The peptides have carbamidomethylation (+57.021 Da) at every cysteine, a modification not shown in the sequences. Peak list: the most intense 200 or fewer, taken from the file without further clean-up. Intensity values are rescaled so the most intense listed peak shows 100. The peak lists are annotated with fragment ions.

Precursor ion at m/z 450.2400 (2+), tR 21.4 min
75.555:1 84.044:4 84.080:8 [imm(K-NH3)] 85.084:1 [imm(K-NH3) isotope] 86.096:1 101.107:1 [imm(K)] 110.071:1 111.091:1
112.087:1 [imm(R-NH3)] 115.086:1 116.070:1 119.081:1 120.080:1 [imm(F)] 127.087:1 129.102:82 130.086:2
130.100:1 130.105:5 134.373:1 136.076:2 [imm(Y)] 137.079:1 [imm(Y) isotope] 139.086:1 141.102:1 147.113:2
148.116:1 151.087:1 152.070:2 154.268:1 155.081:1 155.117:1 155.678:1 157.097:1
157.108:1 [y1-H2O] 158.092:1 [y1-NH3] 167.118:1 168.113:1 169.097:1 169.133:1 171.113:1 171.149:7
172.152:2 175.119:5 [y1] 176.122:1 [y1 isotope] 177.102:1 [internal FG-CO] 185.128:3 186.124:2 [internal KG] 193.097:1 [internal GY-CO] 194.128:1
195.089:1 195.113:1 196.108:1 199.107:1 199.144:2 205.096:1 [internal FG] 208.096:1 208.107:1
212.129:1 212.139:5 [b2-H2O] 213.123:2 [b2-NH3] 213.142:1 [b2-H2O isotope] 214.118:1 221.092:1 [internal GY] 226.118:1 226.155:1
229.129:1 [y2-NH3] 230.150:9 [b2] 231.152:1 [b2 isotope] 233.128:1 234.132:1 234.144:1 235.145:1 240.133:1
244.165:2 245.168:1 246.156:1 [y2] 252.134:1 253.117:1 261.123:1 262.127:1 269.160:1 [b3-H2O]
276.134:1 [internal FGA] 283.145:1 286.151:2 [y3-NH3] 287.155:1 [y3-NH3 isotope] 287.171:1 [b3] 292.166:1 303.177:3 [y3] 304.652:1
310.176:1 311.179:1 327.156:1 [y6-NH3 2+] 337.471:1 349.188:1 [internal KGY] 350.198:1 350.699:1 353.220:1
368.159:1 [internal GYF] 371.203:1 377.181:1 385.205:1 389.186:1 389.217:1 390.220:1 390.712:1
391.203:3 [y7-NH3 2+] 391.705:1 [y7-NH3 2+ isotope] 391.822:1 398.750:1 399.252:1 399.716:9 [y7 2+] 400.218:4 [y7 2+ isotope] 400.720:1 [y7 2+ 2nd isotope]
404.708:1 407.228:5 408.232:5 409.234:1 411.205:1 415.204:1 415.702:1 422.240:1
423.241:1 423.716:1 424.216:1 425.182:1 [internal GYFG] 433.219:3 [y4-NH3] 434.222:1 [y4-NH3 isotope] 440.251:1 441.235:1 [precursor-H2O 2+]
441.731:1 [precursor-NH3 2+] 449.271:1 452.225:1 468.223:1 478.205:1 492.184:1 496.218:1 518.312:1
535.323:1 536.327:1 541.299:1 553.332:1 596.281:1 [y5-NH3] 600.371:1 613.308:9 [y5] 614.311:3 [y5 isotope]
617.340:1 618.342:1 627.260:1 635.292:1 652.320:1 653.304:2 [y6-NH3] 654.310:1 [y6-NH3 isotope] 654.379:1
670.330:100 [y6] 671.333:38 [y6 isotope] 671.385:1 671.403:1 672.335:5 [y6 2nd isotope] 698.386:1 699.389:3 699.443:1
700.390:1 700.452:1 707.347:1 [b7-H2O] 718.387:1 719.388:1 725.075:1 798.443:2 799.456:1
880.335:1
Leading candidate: TKGYFGAR
Probability: 0.99
Monoisotopic mass: 898.4661 Da; Bond coverage: 6 of 7; From protein: Large ribosomal subunit protein bL20 (prlT, A0A0H5B4H1); Location: 21-28; Residues the ladder does not order: Y4-F5

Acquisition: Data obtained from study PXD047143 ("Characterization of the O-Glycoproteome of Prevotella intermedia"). Sample species: Prevotella intermedia ATCC 25611 = DSM 20706. Experimental condition: strain: ATCC 25611. Protease used: trypsin. The spectra were recorded on Orbitrap Fusion Lumos.